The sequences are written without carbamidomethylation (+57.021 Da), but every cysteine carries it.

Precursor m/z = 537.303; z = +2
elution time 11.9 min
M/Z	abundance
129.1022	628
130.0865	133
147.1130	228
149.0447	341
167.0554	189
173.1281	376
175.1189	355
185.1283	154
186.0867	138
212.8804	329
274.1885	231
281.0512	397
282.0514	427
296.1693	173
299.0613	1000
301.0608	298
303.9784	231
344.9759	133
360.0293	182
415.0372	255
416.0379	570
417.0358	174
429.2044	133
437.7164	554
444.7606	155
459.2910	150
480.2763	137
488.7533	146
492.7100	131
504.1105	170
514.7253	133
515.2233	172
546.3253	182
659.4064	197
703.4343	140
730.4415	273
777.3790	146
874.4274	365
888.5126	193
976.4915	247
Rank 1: AGGSAALSPSKK
Confidence in the match: high, 99%
Calculated monoisotopic mass: 1072.5877 Da | Intensity explained: 22% | Bond coverage: 6 of 11 | Taxon: Homo sapiens | Neutral mass: 1072.591 Da | Residues whose order the peaks leave open: A1-G3, S4-A5, P9-K11
Interpreted peaks: [(129.1022, "y1-H2O"), (730.4415, "y7"), (147.1130, "y1"), (659.4064, "y6"), (888.5126, "y9"), (546.3253, "y5"), (444.7606, "y9²⁺"), (459.2910, "y4"), (186.0867, "b3"), (130.0865, "y1-NH3")]

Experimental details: organism=Homo sapiens. Sample conditions: strain: RD cell line; EV-A71 strain H; material: cells; medium: DMEM with 2% FBS; treatment: EV-A71 infection + vehicle (PBS); dose: MOI 0.01; time: 24 h. Proteolysis was carried out with trypsin. Data were collected with HCD fragmentation on Q Exactive HF.